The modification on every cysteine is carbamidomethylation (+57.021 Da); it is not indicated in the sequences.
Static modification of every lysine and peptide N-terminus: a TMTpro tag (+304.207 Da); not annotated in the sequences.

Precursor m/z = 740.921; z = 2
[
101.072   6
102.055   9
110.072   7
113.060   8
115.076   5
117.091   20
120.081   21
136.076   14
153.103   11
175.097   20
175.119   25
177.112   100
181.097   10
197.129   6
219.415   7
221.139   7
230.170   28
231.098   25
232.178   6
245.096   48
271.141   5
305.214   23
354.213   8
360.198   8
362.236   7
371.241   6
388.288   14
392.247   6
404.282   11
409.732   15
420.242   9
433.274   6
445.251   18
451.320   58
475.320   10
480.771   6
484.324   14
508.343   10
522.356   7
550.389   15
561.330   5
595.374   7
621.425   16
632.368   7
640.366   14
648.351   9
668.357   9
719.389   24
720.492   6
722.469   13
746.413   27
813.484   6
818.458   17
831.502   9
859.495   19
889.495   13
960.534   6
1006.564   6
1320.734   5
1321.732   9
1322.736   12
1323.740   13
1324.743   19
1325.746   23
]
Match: SFEVTELPVR
Certainty: probable, 90%
Mods: only the fixed ones; Formula: C61[13C]7H110N14[15N]2O20; Share of listed intensity explained: 15%; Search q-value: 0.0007; Residues whose order the peaks leave open: F2-E3, V4-E6, P8-V9
Explained peaks: 175.12 (y1), 305.21 (tag ion), 120.08 (imm F), 640.37 (a3), 484.32 (y4), 102.06 (imm E), 668.36 (b3), 354.21 (y3-17), 392.25 (b1), 813.48 (y7), 371.24 (y3)

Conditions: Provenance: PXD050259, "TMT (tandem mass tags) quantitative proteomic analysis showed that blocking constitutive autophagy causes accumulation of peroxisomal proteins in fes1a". Organism(s): Arabidopsis thaliana. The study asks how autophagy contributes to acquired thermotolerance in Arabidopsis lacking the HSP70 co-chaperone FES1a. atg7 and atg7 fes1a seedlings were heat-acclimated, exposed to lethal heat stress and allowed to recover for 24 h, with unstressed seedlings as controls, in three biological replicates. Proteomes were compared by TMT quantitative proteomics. Recorded for this sample: material: seedlings; medium: MS solid medium. Peptides were generated by digestion with trypsin. MS2 spectra: HCD, acquired on Q Exactive HF.